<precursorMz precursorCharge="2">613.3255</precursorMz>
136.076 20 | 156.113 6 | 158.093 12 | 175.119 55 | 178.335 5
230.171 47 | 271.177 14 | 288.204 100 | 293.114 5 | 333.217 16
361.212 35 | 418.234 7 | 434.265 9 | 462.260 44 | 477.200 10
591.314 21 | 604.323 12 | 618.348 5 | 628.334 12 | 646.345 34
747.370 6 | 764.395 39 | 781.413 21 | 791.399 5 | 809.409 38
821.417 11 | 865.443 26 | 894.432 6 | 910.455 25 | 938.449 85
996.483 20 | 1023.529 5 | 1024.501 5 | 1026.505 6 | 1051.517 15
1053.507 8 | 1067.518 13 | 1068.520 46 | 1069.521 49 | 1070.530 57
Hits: {"(tmt)-MTPSYEIR": 0.99}
Chemical formula: C51[13C]4H89N12[15N]O16S
Theoretical neutral mass: 1224.6375 Da
Share of listed intensity explained: 71%
Bonds covered: 6 of 7
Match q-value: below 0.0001
Taxon: Homo sapiens
Stretches of unproven order: P3-S4
Matched peaks: 288.204 y2, 938.449 b6, 175.119 y1, 230.171 whole tag, 462.260 b2, 764.395 y6, 809.409 b5, 361.212 b1, 646.345 b4, 865.443 y7, 910.455 a6, 781.413 a5, 136.076 imm(Y), 333.217 a1, 271.177 y2-NH3, 628.334 b4-H2O, 158.093 y1-NH3, 604.323 p-H2O 2+, 477.200 internal-PSYE, 434.265 a2, 747.370 y6-NH3, 791.399 b5-H2O, 293.114 internal-YE, 618.348 a4

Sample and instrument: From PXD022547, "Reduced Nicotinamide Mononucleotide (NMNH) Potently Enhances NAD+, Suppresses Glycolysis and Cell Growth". Species of origin: Homo sapiens. Conditions of this sample: material: cultured cells. The proteins underwent trypsin digestion. Instrument and fragmentation method: Orbitrap Fusion Lumos, HCD.